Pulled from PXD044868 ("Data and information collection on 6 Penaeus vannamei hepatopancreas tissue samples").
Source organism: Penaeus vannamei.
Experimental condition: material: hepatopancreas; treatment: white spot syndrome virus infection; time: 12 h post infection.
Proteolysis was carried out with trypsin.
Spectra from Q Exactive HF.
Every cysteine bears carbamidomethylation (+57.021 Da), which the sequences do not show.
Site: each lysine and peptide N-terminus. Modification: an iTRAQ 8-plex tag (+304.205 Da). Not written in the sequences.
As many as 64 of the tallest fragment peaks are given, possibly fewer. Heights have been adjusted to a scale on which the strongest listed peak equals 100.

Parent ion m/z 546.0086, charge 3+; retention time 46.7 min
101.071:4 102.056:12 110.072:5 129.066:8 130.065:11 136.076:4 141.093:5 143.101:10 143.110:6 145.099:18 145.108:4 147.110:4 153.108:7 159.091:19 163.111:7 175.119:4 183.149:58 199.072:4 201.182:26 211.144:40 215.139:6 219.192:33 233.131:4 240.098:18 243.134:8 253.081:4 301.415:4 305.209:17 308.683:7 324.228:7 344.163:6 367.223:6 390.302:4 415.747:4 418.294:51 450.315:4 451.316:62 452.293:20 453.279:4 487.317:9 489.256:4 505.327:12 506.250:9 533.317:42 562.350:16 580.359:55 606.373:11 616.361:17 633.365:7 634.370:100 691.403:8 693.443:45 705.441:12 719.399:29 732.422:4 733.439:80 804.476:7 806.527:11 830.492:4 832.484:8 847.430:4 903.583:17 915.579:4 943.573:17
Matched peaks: 102.056: Imm-E | 183.149: int(PL-CO) | 211.144: int(PL) | 215.139: int(LE-CO) | 243.134: int(LE) | 305.209: tag ion | 324.228: int(PLL) | 390.302: a1+ | 418.294: b1+ | 451.316: y1+ | 452.293: y5++ | 487.317: b2-H2O+ | 505.327: b2+ | 562.350: y2-H2O+ | 580.359: y2+ | 606.373: a3+ | 616.361: b3-H2O+ | 634.370: b3+ | 693.443: y3+ | 705.441: a4+ | 733.439: b4+ | 806.527: y4+ | 830.492: b5+ | 903.583: y5+ | 915.579: a6+ | 943.573: b6+
Ranked matches:
1) ISEVPLLEK | 0.99
Calculated monoisotopic mass: 1635.0068 Da; Precursor error: -1.7 ppm